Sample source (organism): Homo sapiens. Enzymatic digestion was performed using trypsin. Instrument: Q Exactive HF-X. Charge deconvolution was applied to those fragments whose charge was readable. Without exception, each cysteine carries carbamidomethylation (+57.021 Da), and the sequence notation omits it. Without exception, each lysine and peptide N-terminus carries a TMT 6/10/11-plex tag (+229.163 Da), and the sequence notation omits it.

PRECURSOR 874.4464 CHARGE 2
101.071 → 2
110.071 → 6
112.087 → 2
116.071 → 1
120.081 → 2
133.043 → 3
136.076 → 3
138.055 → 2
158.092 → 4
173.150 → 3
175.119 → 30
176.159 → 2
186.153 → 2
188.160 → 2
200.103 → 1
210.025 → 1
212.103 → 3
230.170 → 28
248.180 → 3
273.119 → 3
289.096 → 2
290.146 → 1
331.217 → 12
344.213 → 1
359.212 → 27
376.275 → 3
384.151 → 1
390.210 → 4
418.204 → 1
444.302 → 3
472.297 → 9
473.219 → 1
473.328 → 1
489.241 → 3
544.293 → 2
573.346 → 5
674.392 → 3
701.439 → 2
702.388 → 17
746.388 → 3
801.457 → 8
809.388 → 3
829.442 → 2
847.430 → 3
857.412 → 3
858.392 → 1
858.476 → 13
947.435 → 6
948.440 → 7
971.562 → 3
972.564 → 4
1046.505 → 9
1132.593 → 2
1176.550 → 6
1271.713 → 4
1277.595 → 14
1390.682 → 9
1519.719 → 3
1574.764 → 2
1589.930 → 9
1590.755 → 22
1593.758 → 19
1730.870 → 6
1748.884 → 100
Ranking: {"EITEVGLCQAQDR": "99%"}
Modified residues: only the fixed ones
Bonds covered: 11 of 12
Order taken from the database: C8-Q9
Fragment matches: y(1) at 175.119, tag ion at 230.170, b(1) at 359.212, b(4) at 702.388, b(6) at 858.476, a(1) at 331.217, b(2) at 472.297, y(9) at 1046.505, b(5) at 801.457, y(8) iso1 at 948.440, y(8) at 947.435, b(3) at 573.346, y(1)-NH3 at 158.092, a(2) at 444.302, immonium C(cam) at 133.043, y(2)-NH3 at 273.119, a(4) at 674.392, b(7) at 971.562, y(4) at 489.241, immonium Q at 101.071, immonium R-NH3 at 112.087, internal LCQA at 473.219, y(2) at 290.146, y(3) at 418.204